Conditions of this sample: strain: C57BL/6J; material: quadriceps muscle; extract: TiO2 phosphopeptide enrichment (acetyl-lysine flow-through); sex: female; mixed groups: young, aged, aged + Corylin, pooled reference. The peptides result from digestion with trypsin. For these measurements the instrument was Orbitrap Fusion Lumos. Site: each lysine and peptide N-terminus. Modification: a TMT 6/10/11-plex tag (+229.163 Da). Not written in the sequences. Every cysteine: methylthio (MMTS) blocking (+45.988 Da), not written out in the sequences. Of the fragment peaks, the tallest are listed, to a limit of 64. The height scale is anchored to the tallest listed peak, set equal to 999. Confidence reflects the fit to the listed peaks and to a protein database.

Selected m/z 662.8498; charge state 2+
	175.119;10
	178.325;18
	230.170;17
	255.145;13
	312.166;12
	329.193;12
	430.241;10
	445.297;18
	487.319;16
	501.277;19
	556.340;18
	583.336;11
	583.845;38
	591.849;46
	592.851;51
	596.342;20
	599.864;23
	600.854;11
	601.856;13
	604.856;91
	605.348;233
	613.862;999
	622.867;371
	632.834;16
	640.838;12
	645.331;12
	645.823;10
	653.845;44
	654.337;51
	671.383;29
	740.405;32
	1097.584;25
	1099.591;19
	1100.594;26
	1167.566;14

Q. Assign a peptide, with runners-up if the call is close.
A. TRS(+79.97)AVATGPR (high, 98%)

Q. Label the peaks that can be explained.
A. 175.12 (y1) | 230.17 (whole tag) | 255.15 (y2-NH3) | 312.17 (y3-NH3) | 329.19 (y3) | 430.24 (y4) | 487.32 (b2) | 501.28 (y5) | 556.34 (b3-H3PO4) | 613.86 (p-H3PO4 2+) | 653.85 (p-H2O 2+) | 654.34 (p-NH3 2+) | 671.38 (y7) | 740.41 (y8-H3PO4)

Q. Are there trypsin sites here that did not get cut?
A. The sequence shows 1: after R2.

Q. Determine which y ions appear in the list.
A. y1, y3, y4, y5 and y7.

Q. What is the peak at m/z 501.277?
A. The signal at m/z 501.277 is annotated y5: the last 5 residues (ATGPR), charge 1+.

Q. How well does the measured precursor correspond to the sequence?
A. The error is -0.9 ppm relative to the theoretical m/z of 662.8504.